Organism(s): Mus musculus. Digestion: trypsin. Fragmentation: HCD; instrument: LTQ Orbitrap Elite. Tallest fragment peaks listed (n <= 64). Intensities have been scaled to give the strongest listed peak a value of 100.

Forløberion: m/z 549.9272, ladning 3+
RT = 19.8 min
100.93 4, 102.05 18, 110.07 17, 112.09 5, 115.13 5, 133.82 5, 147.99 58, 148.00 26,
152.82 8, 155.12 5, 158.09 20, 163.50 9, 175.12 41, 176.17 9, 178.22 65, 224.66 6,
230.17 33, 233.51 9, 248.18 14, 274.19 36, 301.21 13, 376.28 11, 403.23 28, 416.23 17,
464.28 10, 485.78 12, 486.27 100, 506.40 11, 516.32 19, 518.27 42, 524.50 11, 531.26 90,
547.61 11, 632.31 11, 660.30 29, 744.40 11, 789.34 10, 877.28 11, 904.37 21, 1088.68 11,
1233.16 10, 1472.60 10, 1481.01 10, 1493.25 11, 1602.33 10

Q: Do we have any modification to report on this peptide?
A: Yes, it has a TMT 6/10/11-plex tag on the N-terminus.

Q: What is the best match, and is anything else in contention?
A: (+229.16)-GEDEEDNNLEVR - 0.99

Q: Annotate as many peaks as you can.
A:
ion	m/z
imm(E)	102.05
imm(R-NH3)	112.09
y_1-NH3+	158.09
y_1+	175.12
intact tag	230.17
y_2+	274.19
y_3+	403.23
b_2+	416.23
y_4+	516.32
b_3+	531.26
a_4+	632.31
b_4+	660.30
y_6+	744.40
b_5+	789.34
b_6+	904.37

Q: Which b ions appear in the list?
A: b2, b3, b4, b5 and b6.

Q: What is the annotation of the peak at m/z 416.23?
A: The signal at m/z 416.23 corresponds to b_2+, namely the first 2 residues (GE), charge 1+.